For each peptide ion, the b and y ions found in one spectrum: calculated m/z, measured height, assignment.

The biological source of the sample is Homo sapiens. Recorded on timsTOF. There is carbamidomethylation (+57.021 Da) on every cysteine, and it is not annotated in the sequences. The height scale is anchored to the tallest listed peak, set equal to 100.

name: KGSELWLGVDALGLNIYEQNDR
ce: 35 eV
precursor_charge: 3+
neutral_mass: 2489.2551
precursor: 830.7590
mz: [404.19, 436.24, 469.22, 526.24, 532.25, 543.28, 578.80, 582.79, 611.30, 635.35, 661.29, 663.86, 701.36, 777.42, 810.40, 814.45, 824.35, 833.96, 871.47, 915.49, 937.44, 970.54, 1051.48, 1085.56, 1156.60, 1164.56, 1221.59, 1269.68, 1326.71, 1334.67]
intensity: [85, 60, 95, 43, 81, 76, 100, 81, 89, 90, 62, 77, 43, 71, 36, 37, 33, 98, 36, 35, 92, 53, 65, 32, 75, 43, 35, 45, 47, 57]
ion: ["y3", "b8^2+", "y7^2+", "y8^2+", "y4", "b10^2+", "b11^2+", "y9^2+", "y10^2+", "b12^2+", "y5", "b13^2+", "b6", "b15^2+", "y14^2+", "b7", "y6", "b16^2+", "b8", "b17^2+", "y7", "b9", "y8", "b10", "b11", "y9", "y10", "b12", "b13", "y11"]

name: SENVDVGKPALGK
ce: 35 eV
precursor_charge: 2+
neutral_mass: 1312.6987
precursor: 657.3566
mz: [331.12, 388.26, 430.19, 485.31, 545.22, 613.40, 644.29, 670.42, 769.49, 829.41, 884.52, 926.46, 983.59, 1097.63, 1110.58, 1226.67]
intensity: [77, 62, 52, 83, 72, 48, 69, 43, 63, 77, 35, 100, 54, 51, 54, 67]
ion: ["b3", "y4", "b4", "y5", "b5", "y6", "b6", "y7", "y8", "b8", "y9", "b9", "y10", "y11", "b11", "y12"]

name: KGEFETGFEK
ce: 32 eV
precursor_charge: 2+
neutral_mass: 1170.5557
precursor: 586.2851
mz: [276.16, 315.17, 423.22, 462.23, 480.25, 581.29, 591.28, 692.33, 710.34, 749.35, 857.40, 896.41, 986.45, 1025.46, 1043.47]
intensity: [35, 32, 21, 38, 27, 36, 65, 27, 13, 100, 24, 28, 40, 26, 99]
ion: ["y2", "b3", "y3", "b4", "y4", "y5", "b5", "b6", "y6", "b7", "y7", "b8", "y8", "b9", "y9"]

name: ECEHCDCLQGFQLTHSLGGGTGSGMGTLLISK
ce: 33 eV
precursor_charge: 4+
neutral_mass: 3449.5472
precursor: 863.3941
mz: [234.14, 347.23, 431.76, 460.27, 460.31, 496.14, 503.78, 532.29, 552.68, 556.18, 573.40, 582.82, 616.71, 639.84, 645.22, 674.44, 718.76, 731.47, 831.24, 839.33, 862.51, 887.46, 889.85, 919.53, 958.38, 991.27, 1001.90, 1006.56, 1008.03, 1058.44, 1063.58, 1086.95, 1104.35, 1110.08, 1115.46, 1143.97, 1164.63, 1174.11, 1194.49, 1223.00, 1232.41, 1266.52, 1289.43, 1295.03, 1335.69, 1552.67]
intensity: [34, 69, 77, 69, 33, 42, 67, 73, 50, 40, 100, 85, 59, 71, 41, 66, 74, 96, 43, 46, 53, 16, 74, 55, 59, 16, 47, 33, 31, 15, 40, 16, 40, 56, 15, 40, 36, 52, 28, 45, 55, 44, 37, 44, 25, 39]
ion: ["y2", "y3", "y8^2+", "y9^2+", "y4", "b7^2+", "y10^2+", "y11^2+", "b8^2+", "b4", "y5", "y12^2+", "b9^2+", "y14^2+", "b10^2+", "y6", "b11^2+", "y7", "b6", "b13^2+", "y8", "y19^2+", "b14^2+", "y9", "b15^2+", "b7", "b16^2+", "y10", "y21^2+", "b17^2+", "y11", "b18^2+", "b8", "y23^2+", "b19^2+", "b20^2+", "y12", "y24^2+", "b21^2+", "b22^2+", "b9", "b23^2+", "b10", "b24^2+", "y15", "b29^2+"]

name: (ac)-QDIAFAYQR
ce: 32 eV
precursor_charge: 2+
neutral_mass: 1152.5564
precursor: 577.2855
mz: [286.10, 303.18, 399.19, 466.24, 470.22, 537.28, 617.29, 684.35, 755.38, 851.39, 868.47, 983.49]
intensity: [23, 14, 13, 45, 25, 60, 18, 100, 72, 11, 44, 41]
ion: ["b2", "y2", "b3", "y3", "b4", "y4", "b5", "y5", "y6", "b7", "y7", "y8"]

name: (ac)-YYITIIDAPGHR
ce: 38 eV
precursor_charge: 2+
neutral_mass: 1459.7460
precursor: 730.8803
mz: [466.25, 537.29, 652.32, 765.40, 878.48, 979.53]
intensity: [73, 81, 16, 100, 38, 27]
ion: ["y4", "y5", "y6", "y7", "y8", "y9"]

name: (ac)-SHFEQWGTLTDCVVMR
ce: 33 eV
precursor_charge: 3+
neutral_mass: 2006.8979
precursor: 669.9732
mz: [267.11, 306.16, 332.67, 390.18, 405.23, 414.18, 429.18, 440.70, 457.69, 497.25, 504.30, 508.22, 543.22, 547.77, 576.28, 615.28, 664.33, 669.32, 671.28, 779.35, 857.36, 880.40, 914.38, 939.93, 993.49, 1015.43, 1094.53, 1128.51, 1151.55, 1337.63]
intensity: [9, 24, 28, 23, 39, 20, 25, 28, 23, 22, 12, 19, 24, 27, 17, 33, 30, 11, 39, 55, 23, 100, 28, 34, 24, 10, 12, 25, 16, 8]
ion: ["b2", "y2", "y5^2+", "y6^2+", "y3", "b3", "b6^2+", "y7^2+", "b7^2+", "y8^2+", "y4", "b8^2+", "b4", "y9^2+", "y10^2+", "b10^2+", "y5", "y11^2+", "b5", "y6", "b6", "y7", "b7", "y15^2+", "y8", "b8", "y9", "b9", "y10", "y11"]

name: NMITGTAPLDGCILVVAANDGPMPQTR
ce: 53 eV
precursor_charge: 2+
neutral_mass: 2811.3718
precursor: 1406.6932
mz: [460.22, 501.28, 618.29, 689.33, 786.38, 786.39, 899.47, 1014.49, 1015.46, 1086.50, 1157.54, 1256.61, 1468.76, 1655.85]
intensity: [46, 100, 72, 28, 42, 36, 36, 27, 39, 37, 39, 80, 83, 28]
ion: ["b4", "y4", "b6", "b7", "b8", "y7", "b9", "b10", "y9", "y10", "y11", "y12", "y14", "b16"]